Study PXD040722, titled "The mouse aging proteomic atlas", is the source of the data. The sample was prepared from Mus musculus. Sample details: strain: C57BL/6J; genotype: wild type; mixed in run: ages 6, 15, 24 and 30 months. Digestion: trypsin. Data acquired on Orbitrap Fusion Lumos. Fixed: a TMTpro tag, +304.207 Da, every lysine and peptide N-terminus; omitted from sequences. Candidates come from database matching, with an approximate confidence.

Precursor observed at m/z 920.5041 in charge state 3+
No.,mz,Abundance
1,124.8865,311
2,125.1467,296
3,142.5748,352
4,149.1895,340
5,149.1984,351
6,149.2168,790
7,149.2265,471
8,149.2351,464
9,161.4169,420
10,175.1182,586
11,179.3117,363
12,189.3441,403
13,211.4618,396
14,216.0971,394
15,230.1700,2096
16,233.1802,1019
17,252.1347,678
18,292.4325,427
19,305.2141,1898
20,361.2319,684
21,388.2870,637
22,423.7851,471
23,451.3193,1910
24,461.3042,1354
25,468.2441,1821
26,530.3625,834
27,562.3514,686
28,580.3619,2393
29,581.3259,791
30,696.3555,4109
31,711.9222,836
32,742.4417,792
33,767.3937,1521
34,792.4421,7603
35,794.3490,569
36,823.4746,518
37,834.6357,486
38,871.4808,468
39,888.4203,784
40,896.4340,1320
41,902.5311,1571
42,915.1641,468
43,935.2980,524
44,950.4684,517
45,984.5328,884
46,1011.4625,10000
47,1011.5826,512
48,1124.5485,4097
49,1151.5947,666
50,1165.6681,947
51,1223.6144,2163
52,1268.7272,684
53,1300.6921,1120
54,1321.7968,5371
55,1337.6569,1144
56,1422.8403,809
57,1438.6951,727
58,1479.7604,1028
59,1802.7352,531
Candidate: M[Dioxidation]LDAEDIVNTPKPDEK
Confidence: 90%
Monoisotopic mass: 2758.4880 Da
Precursor error: +0.9 ppm
Protein: Alpha-actinin-3 (Actn3, O88990)
Position in protein: 234-249
Measured neutral mass: 2758.490 Da
Residues whose order the peaks leave open: P11-K12, P13-D14
Peak labels: 1011.4625 = b6 | 792.4421 = y4 | 1321.7968 = y6 | 696.3555 = b3 | 1124.5485 = b7 | 580.3619 = y2 | 1223.6144 = b8 | 451.3193 = y1 | 305.2141 = cleaved tag | 468.2441 = b1 | 767.3937 = b4 | 896.4340 = b5 | 1337.6569 = b9 | 984.5328 = b12^2 | 711.9222 = y7^2 | 530.3625 = int. PK | 1422.8403 = y7 | 742.4417 = int. PKPD | 581.3259 = b2 | 1438.6951 = b10 | 562.3514 = y2-H2O | 871.4808 = int. PKPDE | 216.0971 = int. NT